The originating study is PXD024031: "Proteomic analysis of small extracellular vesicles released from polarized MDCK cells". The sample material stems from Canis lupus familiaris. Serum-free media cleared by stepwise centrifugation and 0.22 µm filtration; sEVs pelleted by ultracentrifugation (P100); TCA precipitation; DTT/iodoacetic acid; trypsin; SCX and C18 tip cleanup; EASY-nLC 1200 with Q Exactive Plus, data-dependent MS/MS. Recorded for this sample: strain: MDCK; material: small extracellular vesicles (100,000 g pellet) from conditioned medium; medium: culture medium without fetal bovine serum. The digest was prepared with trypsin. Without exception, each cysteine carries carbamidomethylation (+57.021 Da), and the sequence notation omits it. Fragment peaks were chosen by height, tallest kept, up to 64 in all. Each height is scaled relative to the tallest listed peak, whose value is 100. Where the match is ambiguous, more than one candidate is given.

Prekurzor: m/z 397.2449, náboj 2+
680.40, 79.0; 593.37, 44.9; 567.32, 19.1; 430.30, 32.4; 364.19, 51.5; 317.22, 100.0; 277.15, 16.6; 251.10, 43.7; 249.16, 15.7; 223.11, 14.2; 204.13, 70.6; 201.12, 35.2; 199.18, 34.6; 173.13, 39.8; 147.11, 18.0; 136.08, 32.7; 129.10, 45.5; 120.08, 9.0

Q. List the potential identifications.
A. ISYIIGK
How sure: confident, 99%

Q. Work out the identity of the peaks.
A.
m/z 129.10: y(1)-H2O
m/z 136.08: imm Y
m/z 147.11: y(1)
m/z 173.13: a(2)
m/z 201.12: b(2)
m/z 204.13: y(2)
m/z 223.11: int. SY-CO
m/z 249.16: int. YI-CO
m/z 251.10: int. SY
m/z 277.15: int. YI
m/z 317.22: y(3)
m/z 364.19: b(3)
m/z 430.30: y(4)
m/z 593.37: y(5)
m/z 680.40: y(6)